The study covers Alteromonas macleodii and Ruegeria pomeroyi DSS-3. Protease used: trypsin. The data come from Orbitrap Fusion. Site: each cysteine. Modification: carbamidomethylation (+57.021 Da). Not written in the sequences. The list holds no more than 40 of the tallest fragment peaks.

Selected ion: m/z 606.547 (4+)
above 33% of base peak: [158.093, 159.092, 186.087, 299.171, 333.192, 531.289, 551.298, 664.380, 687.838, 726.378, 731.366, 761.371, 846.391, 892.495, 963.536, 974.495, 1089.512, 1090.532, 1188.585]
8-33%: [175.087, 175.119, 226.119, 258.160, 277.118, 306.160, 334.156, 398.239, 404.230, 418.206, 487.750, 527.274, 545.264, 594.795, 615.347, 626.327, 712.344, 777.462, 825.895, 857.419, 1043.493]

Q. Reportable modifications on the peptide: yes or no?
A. No, none.

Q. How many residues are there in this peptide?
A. Length: 20 residues.

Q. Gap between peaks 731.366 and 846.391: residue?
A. Between the peaks lies a gap of 115.025, matching aspartate (D), for which the residue mass is 115.027.

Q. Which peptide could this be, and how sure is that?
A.
1) NALVNNFEFWVDKDAELNER [secure, 99%]

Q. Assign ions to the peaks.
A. 158.093 = a2, 159.092 = imm. W, 175.119 = y1, 186.087 = b2, 277.118 = internal FE, 299.171 = b3, 306.160 = internal FW-CO, 334.156 = internal FW, 398.239 = b4, 418.206 = y3, 487.750 = y8(2+), 531.289 = y4, 545.264 = y9(2+), 594.795 = y10(2+), 626.327 = b6, 687.838 = y11(2+), 731.366 = y6, 761.371 = y12(2+), 825.895 = y13(2+), 846.391 = y7, 974.495 = y8, 1089.512 = y9, 1188.585 = y10
Further peaks fit a co-eluting peptide: KAPTEAQMADLLFAWK (3+, m/z 607.32): 333.192 = y2, 404.230 = y3, 551.298 = y4, 664.380 = y5, 726.378 = b7, 777.462 = y6, 857.419 = b8, 892.495 = y7, 963.536 = y8